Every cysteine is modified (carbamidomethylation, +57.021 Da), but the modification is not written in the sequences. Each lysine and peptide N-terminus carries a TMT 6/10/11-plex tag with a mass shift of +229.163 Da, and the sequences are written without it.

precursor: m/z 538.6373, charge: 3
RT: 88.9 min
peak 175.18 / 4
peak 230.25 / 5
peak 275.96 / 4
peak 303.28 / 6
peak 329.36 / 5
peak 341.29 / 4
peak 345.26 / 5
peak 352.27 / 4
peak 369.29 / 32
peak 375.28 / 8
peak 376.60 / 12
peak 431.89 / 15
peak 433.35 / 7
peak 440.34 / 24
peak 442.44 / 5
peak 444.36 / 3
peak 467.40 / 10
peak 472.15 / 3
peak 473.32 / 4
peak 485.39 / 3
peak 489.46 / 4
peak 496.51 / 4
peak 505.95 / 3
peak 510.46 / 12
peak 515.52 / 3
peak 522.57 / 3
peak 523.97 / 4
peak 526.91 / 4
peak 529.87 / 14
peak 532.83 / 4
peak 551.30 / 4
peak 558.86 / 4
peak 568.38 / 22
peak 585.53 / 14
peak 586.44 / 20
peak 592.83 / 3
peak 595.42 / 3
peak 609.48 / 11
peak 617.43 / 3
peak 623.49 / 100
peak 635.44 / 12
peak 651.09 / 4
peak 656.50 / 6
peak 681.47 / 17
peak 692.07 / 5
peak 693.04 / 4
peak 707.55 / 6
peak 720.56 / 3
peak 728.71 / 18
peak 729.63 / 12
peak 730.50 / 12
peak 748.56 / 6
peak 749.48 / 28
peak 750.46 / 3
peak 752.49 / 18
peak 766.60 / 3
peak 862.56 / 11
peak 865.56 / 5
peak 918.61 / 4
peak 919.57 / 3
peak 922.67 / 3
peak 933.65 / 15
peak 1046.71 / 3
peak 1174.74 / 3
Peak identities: b4 749.48; y4 440.34; y5 568.38; b3 586.44; y7 752.49; y6 681.47; b6 933.65; b5(2+) 431.89; y11(2+) 635.44; y7(2+) 376.60; b5 862.56; b6(2+) 467.40; b4(2+) 375.28; y8(2+) 433.35; y3 303.28; b9(2+) 656.50; y8 865.56; b1 345.26; b10(2+) 692.07; b2 473.32; y6(2+) 341.29; b7(2+) 523.97; y1 175.18; b4+i 750.46; b11(2+) 720.56; b7 1046.71; b8 1174.74
Rank 1: DQLYLALQHAGR
Estimated confidence: near certain
Calculated monoisotopic mass: 1612.8888 Da; Precursor error: +0.8 ppm; Matched intensity: 45%; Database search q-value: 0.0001

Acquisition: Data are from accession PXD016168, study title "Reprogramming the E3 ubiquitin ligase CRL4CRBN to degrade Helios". The origin of the sample is Homo sapiens. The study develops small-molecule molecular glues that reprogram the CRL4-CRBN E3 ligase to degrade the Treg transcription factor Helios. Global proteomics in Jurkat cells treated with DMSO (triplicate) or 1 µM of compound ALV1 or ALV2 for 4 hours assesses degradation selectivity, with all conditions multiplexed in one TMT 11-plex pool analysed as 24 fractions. Sample conditions: run type: fraction series; strain: Jurkat; material: cells; health: T-cell acute lymphoblastic leukemia cell line; time: 4 hours; tmt channels: vehicle (DMSO) x3, ALV1 1 µM, ALV2 1 µM; fraction: 14. Digest: trypsin. Instrument: Orbitrap Fusion Lumos, CID. Fragment m/z values are accurate only to about 0.5.